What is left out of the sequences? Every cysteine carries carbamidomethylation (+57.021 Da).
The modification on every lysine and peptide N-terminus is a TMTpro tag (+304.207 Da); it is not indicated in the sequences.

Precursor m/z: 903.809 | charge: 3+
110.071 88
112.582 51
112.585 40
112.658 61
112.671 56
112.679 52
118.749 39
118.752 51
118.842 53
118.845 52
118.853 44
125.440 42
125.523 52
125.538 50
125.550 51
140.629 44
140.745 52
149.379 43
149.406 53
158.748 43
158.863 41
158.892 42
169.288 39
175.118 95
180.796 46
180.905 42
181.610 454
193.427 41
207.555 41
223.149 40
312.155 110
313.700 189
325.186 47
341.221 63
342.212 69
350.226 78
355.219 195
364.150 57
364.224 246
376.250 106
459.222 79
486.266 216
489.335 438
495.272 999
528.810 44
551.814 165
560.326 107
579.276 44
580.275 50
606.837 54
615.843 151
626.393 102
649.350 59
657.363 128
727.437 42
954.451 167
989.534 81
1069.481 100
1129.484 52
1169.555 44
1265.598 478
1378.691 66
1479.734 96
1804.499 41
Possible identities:
* AIHTFDLQTLPVDFVECLMR	confident, 99%
Modified residues: only the fixed ones | Calculated mass: 2708.3991 Da | Cleavages seen: 13 of 19 | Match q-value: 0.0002 | Protein: Formin-like protein 3 (FMNL3, Q8IVF7) | Residues: 664-683 | Species: Homo sapiens | Observed mass: 2708.405 Da | Residues whose order the peaks leave open: F5-D6, P11-V12, F14-E16, C17-M19
Peak assignments: 495.272 -> b6++ | 1265.598 -> y10 | 489.335 -> b2 | 364.224 -> b4++ | 486.266 -> b6-H2O++ | 355.219 -> b4-H2O++ | 313.700 -> b3++ | 954.451 -> y7 | 551.814 -> b7++ | 615.843 -> b8++ | 657.363 -> b9-H2O++ | 312.155 -> internal PVD | 376.250 -> b1 | 626.393 -> b3 | 1069.481 -> y8 | 1479.734 -> y12 | 175.118 -> y1 | 110.071 -> Imm-H | 989.534 -> b6 | 459.222 -> internal PVDF | 1378.691 -> y11 | 364.150 -> internal TFD | 606.837 -> b8-H2O++ | 579.276 -> y4 | 727.437 -> b4

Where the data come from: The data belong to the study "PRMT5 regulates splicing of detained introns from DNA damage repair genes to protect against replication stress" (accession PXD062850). The sample comes from Homo sapiens. Conditions of this sample: material: Merkel cell carcinoma cells. The peptides come from proteins digested with trypsin. Instrument = Orbitrap Eclipse; fragmentation = HCD.